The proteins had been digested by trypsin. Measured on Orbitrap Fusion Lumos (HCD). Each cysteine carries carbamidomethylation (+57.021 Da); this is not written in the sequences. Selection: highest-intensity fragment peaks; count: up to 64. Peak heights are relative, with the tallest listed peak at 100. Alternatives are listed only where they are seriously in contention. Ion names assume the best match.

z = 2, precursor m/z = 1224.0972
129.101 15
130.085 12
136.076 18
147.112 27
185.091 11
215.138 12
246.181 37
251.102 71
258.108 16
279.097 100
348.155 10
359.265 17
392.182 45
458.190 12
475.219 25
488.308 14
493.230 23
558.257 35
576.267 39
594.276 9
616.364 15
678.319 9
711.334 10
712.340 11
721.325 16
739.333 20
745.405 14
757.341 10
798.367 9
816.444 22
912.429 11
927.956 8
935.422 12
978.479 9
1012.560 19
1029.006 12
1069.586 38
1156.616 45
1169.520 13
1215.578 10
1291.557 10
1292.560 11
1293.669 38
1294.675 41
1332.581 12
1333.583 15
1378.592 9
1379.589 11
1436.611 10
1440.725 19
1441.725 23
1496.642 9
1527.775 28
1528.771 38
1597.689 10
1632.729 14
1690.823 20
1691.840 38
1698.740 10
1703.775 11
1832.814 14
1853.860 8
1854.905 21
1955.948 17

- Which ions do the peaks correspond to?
  147.112 is y1+ +K | 246.181 is y2+ +V | 359.265 is y3+ +I | 488.308 is y4+ +E | 616.364 is y5+ +Q | 745.405 is y6+ +E | 816.444 is y7+ +A | 1012.560 is y9+ +PV | 1069.586 is y10+ +G | 1156.616 is y11+ +S | 1293.669 is y12+ +H | 1440.725 is y13+ +F | 1527.775 is y14+ +S | 1690.823 is y15+ +Y | 279.097 is b2+ +DY | 392.182 is b3+ +L | 493.230 is b4+ +T | 594.276 is b5+ +T | 757.341 is b6+ +Y | 1291.557 is b10+ | 1378.592 is b11+ +S | 129.101 is y1-H2O+ | 130.085 is y1-NH3+ | 475.219 is b4-H2O+ | 576.267 is b5-H2O+ | 739.333 is b6-H2O+ | 251.102 is a2+ | 1215.578 is prec-NH3++ | 215.138 is internal-LT | 258.108 is internal-EQ | 458.190 is internal-AEQE | 136.076 is immonium Y | 1292.560 is b10+ isotope | 1294.675 is y12+ isotope | 1379.589 is b11+ isotope | 1441.725 is y13+ isotope | 1528.771 is y14+ isotope | 1691.840 is y15+ isotope

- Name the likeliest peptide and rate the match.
  DYLTTYYSFHSGPVAEQEIVK 99%

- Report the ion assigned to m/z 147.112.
  The ion at m/z 147.112 is y1+, corresponding to the last residue (K), charge 1+.

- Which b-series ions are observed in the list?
  b2, b3, b4, b5, b6, b10 and b11.

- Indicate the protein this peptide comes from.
  Indolethylamine N-methyltransferase (Inmt, P40936), residues 20 to 40.